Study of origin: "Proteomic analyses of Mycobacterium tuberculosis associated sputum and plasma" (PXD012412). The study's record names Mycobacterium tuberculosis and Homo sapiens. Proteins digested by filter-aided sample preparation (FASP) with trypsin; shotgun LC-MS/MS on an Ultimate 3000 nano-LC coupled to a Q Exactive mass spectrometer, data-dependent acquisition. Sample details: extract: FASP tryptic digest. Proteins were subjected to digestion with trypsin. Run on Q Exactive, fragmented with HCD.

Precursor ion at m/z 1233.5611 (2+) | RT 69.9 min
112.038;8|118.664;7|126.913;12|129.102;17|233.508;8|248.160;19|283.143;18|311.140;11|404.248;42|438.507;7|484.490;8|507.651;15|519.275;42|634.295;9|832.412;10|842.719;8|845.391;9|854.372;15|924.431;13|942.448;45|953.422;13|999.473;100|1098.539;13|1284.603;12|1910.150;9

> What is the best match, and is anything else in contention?
#1 YFENGKDVNDWVGPPNDN(deam)GVTK - 99%

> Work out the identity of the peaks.
129.10	y1-H2O
248.16	y2
283.14	a2
311.14	b2
404.25	y4
519.28	y5
634.30	y6
845.39	y8
854.37	b7
924.43	y9-H2O
942.45	y9
953.42	b8
999.47	y10
1098.54	y11
1284.60	y12

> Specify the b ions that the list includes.
b2, b7 and b8.

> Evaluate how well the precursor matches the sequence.
Using the theoretical m/z of 1233.5640, one obtains an error of -2.4 ppm.

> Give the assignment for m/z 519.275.
The peak at m/z 519.275 comes from y5, that is, the last 5 residues (NGVTK), charge 1+.

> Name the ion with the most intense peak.
The signal at m/z 999.473 is annotated y10: the last 10 residues (GPPNDNGVTK), charge 1+.